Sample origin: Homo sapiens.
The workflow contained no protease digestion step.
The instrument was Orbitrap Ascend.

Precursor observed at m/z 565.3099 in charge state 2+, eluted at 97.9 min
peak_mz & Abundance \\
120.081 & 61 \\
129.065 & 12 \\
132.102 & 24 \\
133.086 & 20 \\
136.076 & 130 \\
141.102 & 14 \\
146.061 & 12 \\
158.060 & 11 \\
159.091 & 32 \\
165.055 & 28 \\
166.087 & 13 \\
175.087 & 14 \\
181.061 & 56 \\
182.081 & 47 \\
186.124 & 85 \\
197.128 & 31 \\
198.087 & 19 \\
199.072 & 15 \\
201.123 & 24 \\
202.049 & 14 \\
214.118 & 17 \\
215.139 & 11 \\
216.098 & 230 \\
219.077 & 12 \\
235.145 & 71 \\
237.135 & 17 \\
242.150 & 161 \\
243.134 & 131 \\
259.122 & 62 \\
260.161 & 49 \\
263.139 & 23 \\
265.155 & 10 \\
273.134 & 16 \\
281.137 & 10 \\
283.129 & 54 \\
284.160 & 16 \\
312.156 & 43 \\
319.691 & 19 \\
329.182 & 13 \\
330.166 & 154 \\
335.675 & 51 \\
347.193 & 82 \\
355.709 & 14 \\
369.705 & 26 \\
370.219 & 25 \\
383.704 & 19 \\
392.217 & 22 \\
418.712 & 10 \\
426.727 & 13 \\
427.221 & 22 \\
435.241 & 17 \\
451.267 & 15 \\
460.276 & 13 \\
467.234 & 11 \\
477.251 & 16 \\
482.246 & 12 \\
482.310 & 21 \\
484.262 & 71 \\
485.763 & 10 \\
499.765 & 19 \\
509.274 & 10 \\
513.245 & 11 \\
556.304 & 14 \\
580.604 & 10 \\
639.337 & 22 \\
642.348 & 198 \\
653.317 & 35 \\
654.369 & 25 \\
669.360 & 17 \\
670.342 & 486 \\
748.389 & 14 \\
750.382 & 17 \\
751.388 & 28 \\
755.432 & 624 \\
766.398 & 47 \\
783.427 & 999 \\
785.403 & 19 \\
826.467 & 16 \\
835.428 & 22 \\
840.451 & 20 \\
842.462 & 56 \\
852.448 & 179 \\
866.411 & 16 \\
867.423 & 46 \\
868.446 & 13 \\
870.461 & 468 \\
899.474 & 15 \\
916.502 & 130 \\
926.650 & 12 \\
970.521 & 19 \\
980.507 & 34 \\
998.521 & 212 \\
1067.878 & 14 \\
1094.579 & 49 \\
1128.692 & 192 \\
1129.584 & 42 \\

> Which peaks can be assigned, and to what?
m/z 783.43: b6
m/z 755.43: a6
m/z 670.34: b5
m/z 870.46: b7
m/z 216.10: int(SQ)
m/z 998.52: b8
m/z 642.35: a5
m/z 852.45: b7-H2O
m/z 242.15: y2-H2O
m/z 330.17: y3-NH3
m/z 243.13: y2-NH3
m/z 916.50: y7
m/z 186.12: a2
m/z 347.19: y3
m/z 484.26: b4
m/z 842.46: a7
m/z 335.68: b5++
m/z 260.16: y2
m/z 766.40: b6-NH3
m/z 653.32: b5-NH3
m/z 980.51: b8-H2O
m/z 159.09: imm W
m/z 370.22: b3
m/z 132.10: y1
m/z 201.12: int(IS)
m/z 392.22: b6++
m/z 427.22: b7-NH3++
m/z 198.09: int(SQ-H2O)
m/z 499.77: b8++
m/z 383.70: b6-NH3++
m/z 970.52: a8
m/z 214.12: b2
m/z 899.47: y7-NH3
m/z 556.30: p-H2O++
m/z 426.73: b7-H2O++
m/z 329.18: y3-H2O
m/z 460.28: y4
m/z 467.23: b4-NH3

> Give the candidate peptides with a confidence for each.
NVRNWISQL (secure, 99%)

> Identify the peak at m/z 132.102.
m/z 132.102 represents y1, namely the last residue (L), charge 1+.